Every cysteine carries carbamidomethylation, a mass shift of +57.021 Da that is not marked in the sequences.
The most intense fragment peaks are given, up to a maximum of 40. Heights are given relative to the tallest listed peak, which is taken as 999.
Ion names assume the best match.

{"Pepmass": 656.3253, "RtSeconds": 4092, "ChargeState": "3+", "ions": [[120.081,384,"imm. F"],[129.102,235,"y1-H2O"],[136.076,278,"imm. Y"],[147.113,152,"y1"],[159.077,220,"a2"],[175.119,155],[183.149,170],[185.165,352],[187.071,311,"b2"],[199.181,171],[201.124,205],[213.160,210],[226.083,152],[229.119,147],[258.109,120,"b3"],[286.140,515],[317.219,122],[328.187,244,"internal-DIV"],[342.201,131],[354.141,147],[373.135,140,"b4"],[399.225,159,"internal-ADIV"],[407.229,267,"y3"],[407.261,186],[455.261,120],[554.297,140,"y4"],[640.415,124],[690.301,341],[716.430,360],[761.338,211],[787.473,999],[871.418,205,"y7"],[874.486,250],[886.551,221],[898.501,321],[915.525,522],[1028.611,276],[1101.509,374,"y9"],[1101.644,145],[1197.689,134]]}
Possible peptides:
#1 DAADIVAPITETSEFPYK | 90%
PTMs: none
Elemental formula: C89H135N19O31
Theoretical neutral mass: 1965.9571 Da
Intensity explained: 33%
Bond coverage: 8 of 17
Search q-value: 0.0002
Observed mass: 1965.954 Da
Order taken from the database: D1-A2, I5-I9, T10-E11, T12-E14, P16-Y17

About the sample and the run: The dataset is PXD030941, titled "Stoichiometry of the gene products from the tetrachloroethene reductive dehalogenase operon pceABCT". Protein cleavage by trypsin. Instrument for these spectra: Orbitrap Exploris 480.